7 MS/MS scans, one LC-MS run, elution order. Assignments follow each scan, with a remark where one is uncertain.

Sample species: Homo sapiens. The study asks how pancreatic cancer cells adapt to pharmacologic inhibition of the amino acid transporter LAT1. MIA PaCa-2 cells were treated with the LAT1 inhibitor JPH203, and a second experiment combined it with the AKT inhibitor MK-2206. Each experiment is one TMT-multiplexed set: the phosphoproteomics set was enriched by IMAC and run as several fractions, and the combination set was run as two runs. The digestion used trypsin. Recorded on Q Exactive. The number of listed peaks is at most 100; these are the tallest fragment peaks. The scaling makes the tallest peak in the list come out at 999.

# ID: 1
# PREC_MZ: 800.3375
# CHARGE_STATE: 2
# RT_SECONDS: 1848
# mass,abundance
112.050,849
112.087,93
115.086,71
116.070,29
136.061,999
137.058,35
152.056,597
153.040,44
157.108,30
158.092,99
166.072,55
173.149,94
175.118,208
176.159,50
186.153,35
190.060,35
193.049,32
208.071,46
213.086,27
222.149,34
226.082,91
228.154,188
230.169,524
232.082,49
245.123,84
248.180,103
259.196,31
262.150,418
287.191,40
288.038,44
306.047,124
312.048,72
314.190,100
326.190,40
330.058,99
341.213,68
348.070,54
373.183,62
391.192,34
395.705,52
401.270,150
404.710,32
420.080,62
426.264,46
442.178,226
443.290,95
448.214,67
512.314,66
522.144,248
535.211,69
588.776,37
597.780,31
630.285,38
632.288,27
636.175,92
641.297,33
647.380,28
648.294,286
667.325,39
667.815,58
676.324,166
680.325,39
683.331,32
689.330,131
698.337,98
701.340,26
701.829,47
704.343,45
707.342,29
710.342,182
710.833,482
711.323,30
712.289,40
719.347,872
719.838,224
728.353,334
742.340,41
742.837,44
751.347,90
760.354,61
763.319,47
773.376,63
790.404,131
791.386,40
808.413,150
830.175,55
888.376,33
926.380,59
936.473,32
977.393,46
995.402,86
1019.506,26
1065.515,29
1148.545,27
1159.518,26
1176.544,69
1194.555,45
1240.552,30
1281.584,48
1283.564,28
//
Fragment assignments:
| m/z | ion |
|---|---|
| 230.169 | cleaved tag |
| 262.150 | y2 |
| 648.294 | y6-CH4SO |
| 175.118 | y1 |
| 790.404 | b5-H3PO4 |
| 158.092 | y1-NH3 |
| 443.290 | b2 |
| 112.087 | immonium R-NH3 |
| 751.347 | precursor-H3PO4++ |
| 245.123 | y2-NH3 |
| 512.314 | b3-H3PO4 |
| 373.183 | y3-H2O |
| 926.380 | y8-CH4SO |
| 395.705 | b5-H3PO4++ |
| 763.319 | y7-CH4SO |
| 426.264 | b2-NH3 |
| 287.191 | b1 |
| 712.289 | y6 |
| 391.192 | y3 |
| 888.376 | b5 |
| 259.196 | a1 |
| 157.108 | y1-H2O |
| 1240.552 | b9-H3PO4 |
Matches:
1. (+229.16)-GRS(+79.97)YDSSM(+15.99)ESR [0.50]
2. (+229.16)-GRSYDS(+79.97)SM(+15.99)ESR [0.25]
3. (+229.16)-GRSYDSS(+79.97)M(+15.99)ESR [0.10]
The site of the modification is ambiguous.
Precursor neutral mass: 1598.660 Da

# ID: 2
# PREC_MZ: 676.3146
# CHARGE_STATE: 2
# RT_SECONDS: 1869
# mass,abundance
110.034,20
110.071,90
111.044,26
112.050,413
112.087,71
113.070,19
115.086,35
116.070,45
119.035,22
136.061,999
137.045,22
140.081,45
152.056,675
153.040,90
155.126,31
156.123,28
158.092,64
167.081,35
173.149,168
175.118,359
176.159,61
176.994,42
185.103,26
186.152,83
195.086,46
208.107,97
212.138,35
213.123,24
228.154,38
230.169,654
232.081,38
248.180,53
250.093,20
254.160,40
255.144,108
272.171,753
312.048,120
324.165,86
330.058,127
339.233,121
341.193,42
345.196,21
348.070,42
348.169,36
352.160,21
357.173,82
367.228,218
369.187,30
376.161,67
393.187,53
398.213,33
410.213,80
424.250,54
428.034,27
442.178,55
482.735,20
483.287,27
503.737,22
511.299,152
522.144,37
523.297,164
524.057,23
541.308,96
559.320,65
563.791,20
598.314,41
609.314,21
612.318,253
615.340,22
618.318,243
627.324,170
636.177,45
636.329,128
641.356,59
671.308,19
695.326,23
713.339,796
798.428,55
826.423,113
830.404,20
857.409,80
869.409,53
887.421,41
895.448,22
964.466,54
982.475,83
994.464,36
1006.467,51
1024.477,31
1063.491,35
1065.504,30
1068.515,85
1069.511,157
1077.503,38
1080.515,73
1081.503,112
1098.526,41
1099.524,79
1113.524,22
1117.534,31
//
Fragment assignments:
| m/z | ion |
|---|---|
| 713.339 | b5 |
| 272.171 | y2 |
| 230.169 | cleaved tag |
| 175.118 | y1 |
| 367.228 | b1 |
| 627.324 | precursor-H3PO4++ |
| 339.233 | a1 |
| 826.423 | b6 |
| 255.144 | y2-NH3 |
| 541.308 | y5-H3PO4 |
| 110.071 | immonium H |
| 982.475 | b8-H3PO4 |
| 357.173 | b5++ |
| 112.087 | immonium R-NH3 |
| 158.092 | y1-NH3 |
| 798.428 | a6 |
| 424.250 | b2 |
| 341.193 | y3-H3PO4 |
| 887.421 | y9-H3PO4 |
| 598.314 | b4 |
| 254.160 | y2-H2O |
| 348.169 | b5-H2O++ |
| 483.287 | a3 |
| 695.326 | b5-H2O |
| 895.448 | b7-H2O |
| 830.404 | y8-H3PO4 |
Matches:
1. (+229.16)-HGSSDISS(+79.97)PR [0.98]
Theoretical neutral mass: 1350.6132 Da | Explained intensity: 40% | Precursor neutral mass: 1350.615 Da | Order not shown by the fragments: S7-S8

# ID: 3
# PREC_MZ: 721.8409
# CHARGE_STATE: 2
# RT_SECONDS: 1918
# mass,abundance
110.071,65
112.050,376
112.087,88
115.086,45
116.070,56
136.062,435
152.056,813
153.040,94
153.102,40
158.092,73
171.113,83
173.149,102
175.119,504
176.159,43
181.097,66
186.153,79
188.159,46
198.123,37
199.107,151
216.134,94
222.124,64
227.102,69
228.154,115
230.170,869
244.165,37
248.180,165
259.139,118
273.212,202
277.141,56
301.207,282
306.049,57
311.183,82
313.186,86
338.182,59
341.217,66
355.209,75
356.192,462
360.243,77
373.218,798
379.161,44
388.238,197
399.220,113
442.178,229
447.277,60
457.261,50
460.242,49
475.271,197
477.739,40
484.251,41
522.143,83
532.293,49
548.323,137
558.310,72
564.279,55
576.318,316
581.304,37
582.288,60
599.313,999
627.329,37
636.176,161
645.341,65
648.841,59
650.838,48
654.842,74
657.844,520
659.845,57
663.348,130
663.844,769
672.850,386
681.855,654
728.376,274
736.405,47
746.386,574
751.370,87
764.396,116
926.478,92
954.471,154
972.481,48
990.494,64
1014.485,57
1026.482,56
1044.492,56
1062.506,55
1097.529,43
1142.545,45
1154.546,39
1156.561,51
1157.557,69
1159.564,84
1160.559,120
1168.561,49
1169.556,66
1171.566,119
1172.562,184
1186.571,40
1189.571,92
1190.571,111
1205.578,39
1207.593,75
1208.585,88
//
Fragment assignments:
| m/z | ion |
|---|---|
| 599.313 | y5 |
| 230.170 | cleaved tag |
| 373.218 | y3 |
| 746.386 | b6-H3PO4 |
| 175.119 | y1 |
| 356.192 | y3-NH3 |
| 672.850 | precursor-H3PO4++ |
| 576.318 | b4 |
| 301.207 | b1 |
| 273.212 | a1 |
| 388.238 | b2 |
| 475.271 | b3 |
| 548.323 | a4 |
| 663.348 | b5 |
| 259.139 | y2-NH3 |
| 112.087 | immonium R-NH3 |
| 360.243 | a2 |
| 355.209 | y3-H2O |
| 158.092 | y1-NH3 |
| 558.310 | b4-H2O |
| 645.341 | b5-H2O |
| 582.288 | y5-NH3 |
| 447.277 | a3 |
| 1044.492 | y10-H3PO4 |
| 457.261 | b3-H2O |
| 972.481 | b8-H3PO4 |
| 484.251 | y4-H2O |
| 581.304 | y5-H2O |
Matches:
1. (+229.16)-ASSTST(+79.97)PEPTR [0.98]
Theoretical neutral mass: 1441.6653 Da | Explained intensity: 44% | Precursor neutral mass: 1441.667 Da | Order not shown by the fragments: P7-E8, P9-T10

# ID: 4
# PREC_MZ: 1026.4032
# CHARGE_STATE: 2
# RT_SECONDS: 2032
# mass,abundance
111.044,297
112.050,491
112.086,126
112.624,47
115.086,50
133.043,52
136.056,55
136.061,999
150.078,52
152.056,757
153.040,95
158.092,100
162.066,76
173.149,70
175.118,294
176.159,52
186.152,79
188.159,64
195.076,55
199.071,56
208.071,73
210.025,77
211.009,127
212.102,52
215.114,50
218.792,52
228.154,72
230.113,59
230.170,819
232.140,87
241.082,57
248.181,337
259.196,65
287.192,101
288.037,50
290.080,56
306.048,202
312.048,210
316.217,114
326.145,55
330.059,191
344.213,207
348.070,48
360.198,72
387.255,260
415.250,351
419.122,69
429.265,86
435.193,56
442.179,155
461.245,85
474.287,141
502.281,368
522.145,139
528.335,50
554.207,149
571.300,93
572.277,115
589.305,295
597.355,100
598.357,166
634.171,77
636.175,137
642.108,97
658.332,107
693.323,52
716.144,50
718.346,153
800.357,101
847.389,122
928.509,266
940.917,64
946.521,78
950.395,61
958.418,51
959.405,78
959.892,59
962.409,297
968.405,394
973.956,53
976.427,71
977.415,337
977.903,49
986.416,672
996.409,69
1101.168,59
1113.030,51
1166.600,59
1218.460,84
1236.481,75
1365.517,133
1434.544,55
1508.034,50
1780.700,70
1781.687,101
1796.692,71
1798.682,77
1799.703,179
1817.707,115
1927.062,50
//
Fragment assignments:
| m/z | ion |
|---|---|
| 230.170 | cleaved tag |
| 502.281 | b4 |
| 415.250 | b3 |
| 977.415 | precursor-H3PO4++ |
| 589.305 | y5 |
| 175.118 | y1 |
| 387.255 | a3 |
| 344.213 | b2 |
| 718.346 | y6 |
| 474.287 | a4 |
| 1365.517 | b11-H3PO4 |
| 112.086 | immonium R-NH3 |
| 847.389 | y7 |
| 572.277 | y5-NH3 |
| 316.217 | a2 |
| 658.332 | b6-H3PO4 |
| 287.192 | b1 |
| 158.092 | y1-NH3 |
| 571.300 | b5-H3PO4 |
| 232.140 | y2 |
| 461.245 | y4 |
| 959.405 | y8-NH3 |
| 1236.481 | b10-H3PO4 |
| 360.198 | y3 |
| 976.427 | y8 |
| 419.122 | internal-C(+57.02)EE |
| 259.196 | a1 |
| 133.043 | immonium C(cam) |
| 958.418 | y8-H2O |
| 215.114 | y2-NH3 |
Matches:
1. (+229.16)-GGASS(+79.97)SC(+57.02)C(+57.02)EEEQTQGR [0.80]
2. (+229.16)-GGASSS(+79.97)C(+57.02)C(+57.02)EEEQTQGR [0.20]
The site of the modification is ambiguous.
Precursor neutral mass: 2050.792 Da

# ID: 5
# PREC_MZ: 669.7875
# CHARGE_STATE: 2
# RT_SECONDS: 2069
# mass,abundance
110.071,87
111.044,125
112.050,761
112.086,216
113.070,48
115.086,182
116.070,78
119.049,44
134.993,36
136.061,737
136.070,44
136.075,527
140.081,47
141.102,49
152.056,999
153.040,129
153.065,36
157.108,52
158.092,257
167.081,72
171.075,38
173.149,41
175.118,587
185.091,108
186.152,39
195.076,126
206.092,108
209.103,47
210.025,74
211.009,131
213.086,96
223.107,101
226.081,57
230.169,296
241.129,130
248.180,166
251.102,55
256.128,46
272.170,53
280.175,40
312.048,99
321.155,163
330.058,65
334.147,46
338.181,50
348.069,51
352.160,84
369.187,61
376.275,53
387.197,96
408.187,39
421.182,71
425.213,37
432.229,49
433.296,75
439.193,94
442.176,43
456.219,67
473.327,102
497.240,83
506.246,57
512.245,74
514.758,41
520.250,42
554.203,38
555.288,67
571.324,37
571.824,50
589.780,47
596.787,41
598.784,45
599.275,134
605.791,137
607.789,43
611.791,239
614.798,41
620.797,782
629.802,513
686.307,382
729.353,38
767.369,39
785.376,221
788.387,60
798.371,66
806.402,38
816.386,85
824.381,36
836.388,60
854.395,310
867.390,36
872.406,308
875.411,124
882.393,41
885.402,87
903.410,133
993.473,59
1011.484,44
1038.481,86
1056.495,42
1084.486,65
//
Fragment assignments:
| m/z | ion |
|---|---|
| 620.797 | precursor-H3PO4++ |
| 175.118 | y1 |
| 136.075 | immonium Y |
| 686.307 | y6 |
| 854.395 | y8-H2O |
| 872.406 | y8 |
| 158.092 | y1-NH3 |
| 785.376 | y7 |
| 112.086 | immonium R-NH3 |
| 321.155 | y2-NH3 |
| 599.275 | y5 |
| 903.410 | b9-H3PO4 |
| 213.086 | b2-H3PO4 |
| 816.386 | b8-H3PO4 |
| 512.245 | y4 |
| 555.288 | b5-H3PO4 |
| 456.219 | b4-H3PO4 |
| 369.187 | b3-H3PO4 |
| 506.246 | y9-NH3++ |
| 157.108 | y1-H2O |
| 338.181 | y2 |
| 1011.484 | y9-NH3 |
| 514.758 | y9++ |
| 408.187 | y3-NH3 |
| 767.369 | y7-H2O |
| 729.353 | b7-H3PO4 |
| 425.213 | y3 |
Matches:
1. (+42.01)-ST(+79.97)RSVSSSSYR [0.70]
2. (+42.01)-S(+79.97)TRSVSSSSYR [0.20]
3. (+42.01)-STRS(+79.97)VSSSSYR [0.05]
The site of the modification is ambiguous.
Precursor neutral mass: 1337.560 Da

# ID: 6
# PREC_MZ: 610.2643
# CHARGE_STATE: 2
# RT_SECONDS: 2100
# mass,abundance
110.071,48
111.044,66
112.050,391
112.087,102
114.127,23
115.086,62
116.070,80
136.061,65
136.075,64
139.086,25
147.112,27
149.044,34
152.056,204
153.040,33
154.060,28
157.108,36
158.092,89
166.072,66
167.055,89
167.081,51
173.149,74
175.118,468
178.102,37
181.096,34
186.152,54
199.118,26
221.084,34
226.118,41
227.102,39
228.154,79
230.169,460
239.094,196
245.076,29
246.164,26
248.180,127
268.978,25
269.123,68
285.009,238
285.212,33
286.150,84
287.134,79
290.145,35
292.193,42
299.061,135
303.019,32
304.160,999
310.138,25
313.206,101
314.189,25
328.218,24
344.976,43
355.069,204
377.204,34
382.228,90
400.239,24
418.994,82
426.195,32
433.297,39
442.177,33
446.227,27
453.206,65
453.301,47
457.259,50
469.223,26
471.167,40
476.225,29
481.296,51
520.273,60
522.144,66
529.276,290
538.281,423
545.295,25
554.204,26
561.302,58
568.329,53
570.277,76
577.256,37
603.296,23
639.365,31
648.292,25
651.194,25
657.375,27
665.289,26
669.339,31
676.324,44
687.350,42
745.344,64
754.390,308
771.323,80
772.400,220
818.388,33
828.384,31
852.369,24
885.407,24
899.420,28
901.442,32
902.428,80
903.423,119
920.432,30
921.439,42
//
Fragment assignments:
| m/z | ion |
|---|---|
| 304.160 | y2 |
| 175.118 | y1 |
| 230.169 | cleaved tag |
| 112.087 | immonium R-NH3 |
| 158.092 | y1-NH3 |
| 286.150 | y2-H2O |
| 287.134 | y2-NH3 |
| 745.344 | y7-H3PO4 |
| 676.324 | y6 |
| 577.256 | y5 |
| 157.108 | y1-H2O |
| 377.204 | b1 |
| 818.388 | b6-H3PO4 |
| 446.227 | b2-H3PO4 |
| 545.295 | b3-H3PO4 |
| 852.369 | b6-CH4SO |
Matches:
1. (+229.16)-M(+15.99)S(+79.97)VSADER [0.99]
Theoretical neutral mass: 1218.5155 Da | Explained intensity: 30% | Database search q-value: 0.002 | Precursor neutral mass: 1218.514 Da | Order not shown by the fragments: S4-D6

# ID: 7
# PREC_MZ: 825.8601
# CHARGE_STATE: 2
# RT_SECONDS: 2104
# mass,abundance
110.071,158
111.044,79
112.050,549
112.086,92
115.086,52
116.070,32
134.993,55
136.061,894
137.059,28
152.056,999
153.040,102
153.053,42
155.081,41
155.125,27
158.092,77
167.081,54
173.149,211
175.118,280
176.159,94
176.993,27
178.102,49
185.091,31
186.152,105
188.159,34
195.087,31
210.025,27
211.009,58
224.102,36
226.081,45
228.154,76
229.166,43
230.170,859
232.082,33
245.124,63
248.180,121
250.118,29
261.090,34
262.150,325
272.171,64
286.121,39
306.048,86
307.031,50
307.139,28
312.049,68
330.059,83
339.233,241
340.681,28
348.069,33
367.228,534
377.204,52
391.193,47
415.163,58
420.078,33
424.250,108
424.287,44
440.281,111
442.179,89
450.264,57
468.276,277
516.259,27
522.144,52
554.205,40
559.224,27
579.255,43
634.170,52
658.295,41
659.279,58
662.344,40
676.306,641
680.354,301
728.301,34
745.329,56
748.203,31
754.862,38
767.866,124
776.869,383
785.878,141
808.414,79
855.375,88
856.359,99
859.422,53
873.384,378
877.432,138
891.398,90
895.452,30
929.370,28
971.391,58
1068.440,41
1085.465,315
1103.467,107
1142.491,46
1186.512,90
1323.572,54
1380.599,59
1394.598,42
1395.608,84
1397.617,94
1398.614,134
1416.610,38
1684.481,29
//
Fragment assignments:
| m/z | ion |
|---|---|
| 230.170 | cleaved tag |
| 676.306 | y6 |
| 367.228 | b1 |
| 776.869 | precursor-H3PO4++ |
| 873.384 | y8-H3PO4 |
| 262.150 | y2 |
| 1085.465 | y10-H3PO4 |
| 680.354 | b4 |
| 175.118 | y1 |
| 468.276 | b2 |
| 339.233 | a1 |
| 110.071 | immonium H |
| 877.432 | b6-H3PO4 |
| 440.281 | a2 |
| 112.086 | immonium R-NH3 |
| 1186.512 | y11-H3PO4 |
| 808.414 | b5 |
| 158.092 | y1-NH3 |
| 245.124 | y2-NH3 |
| 415.163 | internal-PGME |
| 659.279 | y6-NH3 |
| 450.264 | b2-H2O |
| 745.329 | y7-H3PO4 |
| 391.193 | y3 |
| 579.255 | y5 |
| 658.295 | y6-H2O |
| 662.344 | b4-H2O |
| 286.121 | internal-PGM |
| 516.259 | b8-H3PO4++ |
Matches:
1. (+229.16)-HTPDQS(+79.97)PGMESR [0.99]
Theoretical neutral mass: 1649.7072 Da | Explained intensity: 47% | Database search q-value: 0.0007 | Precursor neutral mass: 1649.706 Da | Order not shown by the fragments: P3-D4, G8-M9